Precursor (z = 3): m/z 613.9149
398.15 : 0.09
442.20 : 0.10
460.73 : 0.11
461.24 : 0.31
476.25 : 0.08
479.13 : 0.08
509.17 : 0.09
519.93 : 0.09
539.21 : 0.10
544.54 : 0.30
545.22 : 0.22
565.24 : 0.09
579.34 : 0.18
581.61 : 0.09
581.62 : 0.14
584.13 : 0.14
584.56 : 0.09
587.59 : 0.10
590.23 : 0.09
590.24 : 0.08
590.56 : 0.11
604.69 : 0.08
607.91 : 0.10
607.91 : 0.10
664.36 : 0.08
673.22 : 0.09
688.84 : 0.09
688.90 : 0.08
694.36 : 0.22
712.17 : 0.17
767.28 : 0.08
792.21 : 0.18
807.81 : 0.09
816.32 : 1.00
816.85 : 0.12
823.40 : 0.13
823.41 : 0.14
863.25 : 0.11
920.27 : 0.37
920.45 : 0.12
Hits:
1. AHPY[Phospho]Y[Phospho]AGPEDGPHLR | 99%
Chemical formula: C76H108N22O28P2; Precursor mass error: +2.7 ppm; Matched intensity: 46%; Bonds covered: 8 of 14; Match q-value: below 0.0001; From protein: TBC1 domain family member 25 (TBC1D25, Q3MII6); Measured neutral mass: 1838.723 Da; Residues the ladder does not order: P3-Y5, G11-R15
Peaks accounted for: 460.73 y8^2, 509.17 b8^2, 579.34 y5, 590.24 y14^3, 607.91 prec-H2O^3, 694.36 y6, 792.21 b5, 807.81 y13-NH3^2, 816.32 y13^2, 823.41 y7, 863.25 b6, 920.27 b7, 920.45 y8

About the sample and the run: The specimen is from Homo sapiens. Sample details: strain: HEK293T; material: cell lysate; extract: TiO2 phosphopeptide enrichment. The protein sample was treated with trypsin for digestion.